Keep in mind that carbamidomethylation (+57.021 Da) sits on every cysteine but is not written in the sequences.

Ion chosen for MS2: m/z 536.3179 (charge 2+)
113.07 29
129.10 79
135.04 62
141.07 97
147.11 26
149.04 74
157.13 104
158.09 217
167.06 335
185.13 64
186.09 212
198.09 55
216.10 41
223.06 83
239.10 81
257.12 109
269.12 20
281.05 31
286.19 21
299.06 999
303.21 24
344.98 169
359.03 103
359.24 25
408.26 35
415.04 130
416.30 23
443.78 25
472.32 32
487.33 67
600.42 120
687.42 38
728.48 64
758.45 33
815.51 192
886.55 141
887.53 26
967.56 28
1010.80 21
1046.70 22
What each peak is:
* 147.11 = y1
* 303.21 = y2
* 416.30 = y3
* 487.33 = y4
* 600.42 = y5
* 728.48 = y6
* 815.51 = y7
* 408.26 = y7++
* 886.55 = y8
* 443.78 = y8++
* 186.09 = b2
* 257.12 = b3
* 129.10 = y1-H2O
* 286.19 = y2-NH3
* 158.09 = a2
Peptide: NAASQLAIRK (0.99)
Modified residues: none
Calculated monoisotopic mass: 1070.6196 Da
Explained intensity: 33%
Source protein: Large ribosomal subunit protein mL45 (Mrpl45, Q9D0Q7)
Location: 115-124
Measured neutral mass: 1070.621 Da
Residues whose order the peaks leave open: N1-A2

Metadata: The origin of the sample is Mus musculus. Conditions of this sample: fraction: SAX fraction pH 11. Proteins were cut into peptides with trypsin. Precursors were fragmented using HCD.